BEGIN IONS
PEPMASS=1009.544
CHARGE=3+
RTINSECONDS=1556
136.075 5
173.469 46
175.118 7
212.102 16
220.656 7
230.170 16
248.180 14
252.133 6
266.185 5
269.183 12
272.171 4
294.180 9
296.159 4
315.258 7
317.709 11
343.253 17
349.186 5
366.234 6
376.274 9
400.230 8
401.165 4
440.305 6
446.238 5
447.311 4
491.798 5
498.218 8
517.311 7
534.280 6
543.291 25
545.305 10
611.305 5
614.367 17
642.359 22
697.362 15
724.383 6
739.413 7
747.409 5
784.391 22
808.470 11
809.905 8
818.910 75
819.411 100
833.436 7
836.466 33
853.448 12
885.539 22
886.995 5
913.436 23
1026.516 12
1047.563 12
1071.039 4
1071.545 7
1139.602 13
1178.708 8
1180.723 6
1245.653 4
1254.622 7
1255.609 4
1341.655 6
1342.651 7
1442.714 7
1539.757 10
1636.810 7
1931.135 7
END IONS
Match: [TMT6plex]-IPPPPPGPPVPNPPTSDLIESPAEQPR isolated at M+1
Probability correct: 75%
Alternative assignments: [TMT6plex]-IPPPPPGPPVPN[Deamidated]PPTSDLIESPAEQPR, probability 10%
Source protein: FCP1 homology domain-containing protein (CTHT_0056880, G0SCE0)
Residues: 286-312
Precursor neutral mass: 3025.610 Da (M+1 peak)
Peak annotations under the best match: y_1 = 175.118, y_2 = 272.171, y_3 = 400.230, y_6 = 697.362, y_6++ = 349.186, y_7 = 784.391, y_8 = 913.436, y_9 = 1026.516, y_10 = 1139.602, y_11 = 1254.622, y_12 = 1341.655, y_13 = 1442.714, y_14 = 1539.757, y_15 = 1636.810, y_15++ = 818.910, y_20++ = 1071.039, b_1 = 343.253, b_2 = 440.305, b_7 = 885.539, b_10 = 1178.708, y_15-H2O++ = 809.905, a_1 = 315.258, int(PPG) = 252.133, int(PPV) = 294.180, int(PPT) = 296.159, int(PTSD) = 401.165, int(PPPPG) = 446.238, int(PPTSD) = 498.218, int(PPPPPG) = 543.291, int(PPGPPV) = 545.305, int(PPTSDL) = 611.305, whole tag = 230.170, y_15++ 13C = 819.411, y_20++ 13C = 1071.545, y_12 13C = 1342.651

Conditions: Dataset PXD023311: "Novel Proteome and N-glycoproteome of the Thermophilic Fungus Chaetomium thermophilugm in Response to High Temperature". The sample material stems from Thermochaetoides thermophila. Conditions of this sample: strain: CGMCC 3.17990; material: mycelium; medium: CCM medium; time: 3 days growth; temperature: 30, 50 and 55 °C mixed in one TMT set; fraction: 18. The protease here was trypsin. The peptide ions were fragmented by HCD; the mass spectrometer was Q Exactive Plus.